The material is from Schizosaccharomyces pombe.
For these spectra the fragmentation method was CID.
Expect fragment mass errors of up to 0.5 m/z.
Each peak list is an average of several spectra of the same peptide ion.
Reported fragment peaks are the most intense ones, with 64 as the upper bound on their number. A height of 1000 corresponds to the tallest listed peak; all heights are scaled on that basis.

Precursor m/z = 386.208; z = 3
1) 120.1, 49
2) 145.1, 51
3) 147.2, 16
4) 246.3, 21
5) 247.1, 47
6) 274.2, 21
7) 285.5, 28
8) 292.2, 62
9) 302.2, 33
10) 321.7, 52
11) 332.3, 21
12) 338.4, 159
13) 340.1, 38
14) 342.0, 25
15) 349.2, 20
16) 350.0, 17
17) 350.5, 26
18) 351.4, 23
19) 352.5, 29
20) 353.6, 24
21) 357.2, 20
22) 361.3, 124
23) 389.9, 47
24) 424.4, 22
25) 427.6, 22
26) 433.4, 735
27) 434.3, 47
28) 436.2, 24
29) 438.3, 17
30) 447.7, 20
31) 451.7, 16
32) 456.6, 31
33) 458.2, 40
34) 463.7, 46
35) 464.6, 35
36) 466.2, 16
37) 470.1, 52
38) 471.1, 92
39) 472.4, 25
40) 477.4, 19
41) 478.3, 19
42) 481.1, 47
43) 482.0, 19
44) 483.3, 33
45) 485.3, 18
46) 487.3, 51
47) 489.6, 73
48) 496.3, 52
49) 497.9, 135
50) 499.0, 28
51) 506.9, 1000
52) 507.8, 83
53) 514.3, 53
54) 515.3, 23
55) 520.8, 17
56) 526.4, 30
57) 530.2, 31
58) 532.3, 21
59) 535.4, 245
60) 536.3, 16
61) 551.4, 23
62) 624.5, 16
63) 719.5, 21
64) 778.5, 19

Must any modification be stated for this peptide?
No, nothing to report.

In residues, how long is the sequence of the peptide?
11 residues long.

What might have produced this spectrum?
SGFSGPQIHVK, probability 99%

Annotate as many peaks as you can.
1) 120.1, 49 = imm F
2) 145.1, 51 = b2
3) 147.2, 16 = none
4) 246.3, 21 = y2
5) 247.1, 47 = none
6) 274.2, 21 = none
7) 285.5, 28 = none
8) 292.2, 62 = b3
9) 302.2, 33 = none
10) 321.7, 52 = none
11) 332.3, 21 = none
12) 338.4, 159 = y9^3
13) 340.1, 38 = none
14) 342.0, 25 = none
15) 349.2, 20 = none
16) 350.0, 17 = none
17) 350.5, 26 = none
18) 351.4, 23 = none
19) 352.5, 29 = none
20) 353.6, 24 = none
21) 357.2, 20 = none
22) 361.3, 124 = y6^2
23) 389.9, 47 = y7^2
24) 424.4, 22 = none
25) 427.6, 22 = none
26) 433.4, 735 = y8^2
27) 434.3, 47 = none
28) 436.2, 24 = b5
29) 438.3, 17 = none
30) 447.7, 20 = none
31) 451.7, 16 = none
32) 456.6, 31 = none
33) 458.2, 40 = none
34) 463.7, 46 = none
35) 464.6, 35 = none
36) 466.2, 16 = none
37) 470.1, 52 = none
38) 471.1, 92 = none
39) 472.4, 25 = none
40) 477.4, 19 = none
41) 478.3, 19 = none
42) 481.1, 47 = none
43) 482.0, 19 = none
44) 483.3, 33 = none
45) 485.3, 18 = none
46) 487.3, 51 = none
47) 489.6, 73 = none
48) 496.3, 52 = y4
49) 497.9, 135 = y9-H2O^2
50) 499.0, 28 = none
51) 506.9, 1000 = y9^2
52) 507.8, 83 = none
53) 514.3, 53 = none
54) 515.3, 23 = none
55) 520.8, 17 = none
56) 526.4, 30 = none
57) 530.2, 31 = none
58) 532.3, 21 = none
59) 535.4, 245 = y10^2
60) 536.3, 16 = none
61) 551.4, 23 = none
62) 624.5, 16 = none
63) 719.5, 21 = none
64) 778.5, 19 = y7